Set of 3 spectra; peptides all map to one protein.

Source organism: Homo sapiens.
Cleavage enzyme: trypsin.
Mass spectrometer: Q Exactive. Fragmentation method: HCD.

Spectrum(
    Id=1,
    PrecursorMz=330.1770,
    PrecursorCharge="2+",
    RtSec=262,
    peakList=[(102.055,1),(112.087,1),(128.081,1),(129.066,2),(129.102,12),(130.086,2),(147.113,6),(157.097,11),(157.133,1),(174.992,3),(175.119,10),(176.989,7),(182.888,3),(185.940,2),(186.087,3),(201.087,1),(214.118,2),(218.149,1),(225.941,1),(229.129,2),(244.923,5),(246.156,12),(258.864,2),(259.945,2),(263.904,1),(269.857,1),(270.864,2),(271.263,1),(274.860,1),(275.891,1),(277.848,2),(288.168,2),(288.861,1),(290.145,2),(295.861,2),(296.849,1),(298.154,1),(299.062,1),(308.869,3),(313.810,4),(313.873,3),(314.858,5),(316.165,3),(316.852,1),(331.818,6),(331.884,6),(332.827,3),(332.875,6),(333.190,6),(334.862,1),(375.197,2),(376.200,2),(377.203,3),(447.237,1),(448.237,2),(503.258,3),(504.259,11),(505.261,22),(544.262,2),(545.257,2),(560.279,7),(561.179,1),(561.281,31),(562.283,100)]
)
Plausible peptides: {"VGGAEAR": "98%"}
Ions assigned: 175.119 -> y_1, 246.156 -> y_2, 375.197 -> y_3, 503.258 -> y_5, 560.279 -> y_6, 157.097 -> b_2, 214.118 -> b_3, 229.129 -> y_2-17, 129.102 -> a_2, 102.055 -> E immonium, 112.087 -> R-17 immonium

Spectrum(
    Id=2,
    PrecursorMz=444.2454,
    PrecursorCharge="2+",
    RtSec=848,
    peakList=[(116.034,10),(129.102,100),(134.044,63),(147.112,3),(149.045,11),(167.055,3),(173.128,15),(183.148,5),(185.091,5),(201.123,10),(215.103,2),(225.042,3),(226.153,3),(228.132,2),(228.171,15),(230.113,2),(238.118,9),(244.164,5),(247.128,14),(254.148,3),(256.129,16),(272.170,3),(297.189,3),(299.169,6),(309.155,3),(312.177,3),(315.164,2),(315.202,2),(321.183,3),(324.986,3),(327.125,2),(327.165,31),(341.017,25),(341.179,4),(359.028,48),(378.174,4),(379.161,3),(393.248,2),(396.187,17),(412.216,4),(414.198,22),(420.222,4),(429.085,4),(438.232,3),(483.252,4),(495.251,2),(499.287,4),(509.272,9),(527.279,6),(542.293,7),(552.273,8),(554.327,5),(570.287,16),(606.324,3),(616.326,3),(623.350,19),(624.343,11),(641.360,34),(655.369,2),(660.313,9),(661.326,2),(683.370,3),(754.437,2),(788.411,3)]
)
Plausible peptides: {"VKPSAASID": "95%"}
Ions assigned: 134.044 -> y_1, 247.128 -> y_2, 660.313 -> y_7, 788.411 -> y_8, 228.171 -> b_2, 554.327 -> b_6, 641.360 -> b_7, 321.183 -> b_7(2+), 754.437 -> b_8, 116.034 -> y_1-18, 623.350 -> b_7-18, 312.177 -> b_7-18(2+), 230.113 -> int. SAA, 238.118 -> int. PSA-18, 256.129 -> int. PSA, 327.165 -> int. PSAA, 414.198 -> int. PSAAS, 527.279 -> int. PSAASI

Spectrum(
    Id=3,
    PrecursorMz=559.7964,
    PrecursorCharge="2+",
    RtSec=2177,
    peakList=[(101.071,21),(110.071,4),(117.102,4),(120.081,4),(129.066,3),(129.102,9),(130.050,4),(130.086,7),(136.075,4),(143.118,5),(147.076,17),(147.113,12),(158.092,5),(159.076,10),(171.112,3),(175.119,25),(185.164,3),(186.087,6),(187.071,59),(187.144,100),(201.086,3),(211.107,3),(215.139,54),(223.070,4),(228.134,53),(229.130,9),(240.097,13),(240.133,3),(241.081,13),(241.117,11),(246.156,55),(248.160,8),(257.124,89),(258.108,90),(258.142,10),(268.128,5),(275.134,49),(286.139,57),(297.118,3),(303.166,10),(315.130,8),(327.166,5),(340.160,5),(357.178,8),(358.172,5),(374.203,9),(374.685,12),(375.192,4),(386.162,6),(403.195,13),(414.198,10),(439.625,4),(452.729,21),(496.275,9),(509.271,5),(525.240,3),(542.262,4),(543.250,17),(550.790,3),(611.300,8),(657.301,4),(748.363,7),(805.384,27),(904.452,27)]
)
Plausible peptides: {"TLVGHDTFTK": "99%"}
Ions assigned: 147.113 -> y_1, 248.160 -> y_2, 496.275 -> y_4, 611.300 -> y_5, 748.363 -> y_6, 374.685 -> y_6(2+), 805.384 -> y_7, 403.195 -> y_7(2+), 904.452 -> y_8, 452.729 -> y_8(2+), 509.271 -> y_9(2+), 215.139 -> b_2, 129.102 -> y_1-18, 130.086 -> y_1-17, 187.144 -> a_2, 550.790 -> parent-18(2+), 110.071 -> H immonium, 120.081 -> F immonium

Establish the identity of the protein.
Streptavidin (P22629, Streptomyces avidinii).

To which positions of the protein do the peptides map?
VGGAEAR (121-127), TLVGHDTFTK (147-156), VKPSAASID (157-165).

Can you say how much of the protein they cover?
A total of 26 of 183 residues (14%).